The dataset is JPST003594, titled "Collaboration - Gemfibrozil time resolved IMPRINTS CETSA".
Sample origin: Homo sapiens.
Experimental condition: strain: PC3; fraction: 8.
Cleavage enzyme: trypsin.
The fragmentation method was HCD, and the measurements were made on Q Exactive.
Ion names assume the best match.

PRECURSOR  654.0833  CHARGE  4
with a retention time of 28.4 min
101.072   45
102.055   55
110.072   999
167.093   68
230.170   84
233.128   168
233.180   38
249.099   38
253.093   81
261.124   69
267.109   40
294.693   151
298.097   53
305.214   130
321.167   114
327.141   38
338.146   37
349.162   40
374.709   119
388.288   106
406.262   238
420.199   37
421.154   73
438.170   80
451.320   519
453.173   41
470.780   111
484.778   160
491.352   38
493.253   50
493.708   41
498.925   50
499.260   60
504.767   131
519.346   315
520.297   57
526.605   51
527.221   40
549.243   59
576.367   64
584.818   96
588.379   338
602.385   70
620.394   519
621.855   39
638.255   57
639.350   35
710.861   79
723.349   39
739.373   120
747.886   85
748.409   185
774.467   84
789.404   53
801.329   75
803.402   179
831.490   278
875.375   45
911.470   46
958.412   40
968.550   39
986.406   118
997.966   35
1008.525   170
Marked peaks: y1 +K(tmtpro) = 451.32; y2 +H = 588.38; y2++ = 294.69; y3 +C(cam) = 748.41; y3++ = 374.71; y4 +Y = 911.47; y5 +P = 1008.53; y5++ = 504.77; y9++ = 723.35; b1 +(tmtpro)-T = 406.26; b2 +L = 519.35; b3 +T = 620.39; b5 +PG = 774.47; b6 +G = 831.49; b7 +H = 968.55; b7++ = 484.78; b8++ +A = 520.30; b9++ +E = 584.82; b11++ +HD = 710.86; b12++ +G = 739.37; b12+++ = 493.25; b13++ +Q = 803.40; b3-H2O = 602.39; a2 = 491.35; internal PY-CO = 233.13; internal EH-H2O = 249.10; internal HD = 253.09; internal PY = 261.12; internal EH = 267.11; internal C(cam)H = 298.10; internal HAE = 338.15; internal PGGH = 349.16; internal PGGHA = 420.20; internal PYC(cam) = 421.15; internal HDGQ = 438.17; internal AEHD = 453.17; internal PGGHAE = 549.24; imm Q = 101.07; imm E = 102.06; imm H = 110.07; tag ion = 305.21
Sequences that fit:
1. (tmtpro)-TLTPGGHAEHDGQPYC(cam)HK(tmtpro) (99%)
Chemical formula: C101[13C]14H175N29[15N]4O34S
Share of listed intensity explained: 81%
Bonds covered: 15 of 17
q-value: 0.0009
Protein's organism: Homo sapiens
Observed mass: 2612.304 Da
Order not shown by the fragments: P4-G5, H10-D11